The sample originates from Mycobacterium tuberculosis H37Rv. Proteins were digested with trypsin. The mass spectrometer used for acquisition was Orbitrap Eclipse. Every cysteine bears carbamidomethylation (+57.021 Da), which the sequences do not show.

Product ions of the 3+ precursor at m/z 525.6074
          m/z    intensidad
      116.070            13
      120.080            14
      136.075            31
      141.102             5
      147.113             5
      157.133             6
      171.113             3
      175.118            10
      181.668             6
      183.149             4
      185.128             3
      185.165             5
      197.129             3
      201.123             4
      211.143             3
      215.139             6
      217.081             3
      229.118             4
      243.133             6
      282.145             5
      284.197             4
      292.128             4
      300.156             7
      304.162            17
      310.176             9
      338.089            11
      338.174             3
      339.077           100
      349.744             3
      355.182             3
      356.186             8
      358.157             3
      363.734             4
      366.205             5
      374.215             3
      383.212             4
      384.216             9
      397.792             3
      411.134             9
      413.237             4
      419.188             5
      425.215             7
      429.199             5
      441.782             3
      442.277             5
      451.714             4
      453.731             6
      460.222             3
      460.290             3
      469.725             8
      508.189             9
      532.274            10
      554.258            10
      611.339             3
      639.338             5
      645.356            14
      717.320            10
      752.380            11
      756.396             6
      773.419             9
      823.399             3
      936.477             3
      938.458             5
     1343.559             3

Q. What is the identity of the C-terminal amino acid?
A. R (arginine).

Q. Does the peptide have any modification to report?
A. The answer is no.

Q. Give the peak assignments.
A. 175.118 y1 +R, 304.162 y2 +E, 419.188 y3 +D, 532.274 y4 +I, 645.356 y5 +I, 773.419 y6 +Q, 936.477 y7 +Y, 243.133 b2 +IE, 358.157 b3 +D, 429.199 b4 +A, 639.338 b6 +PL, 756.396 y6-NH3, 460.222 y7-NH3^2, 215.139 a2, 611.339 a6, 136.075 imm. Y

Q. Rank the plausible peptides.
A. IEDAPLYQIIDER
How sure: very high, 99%

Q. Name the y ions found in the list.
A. y1, y2, y3, y4, y5, y6 and y7.

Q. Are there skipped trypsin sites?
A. Count: 0.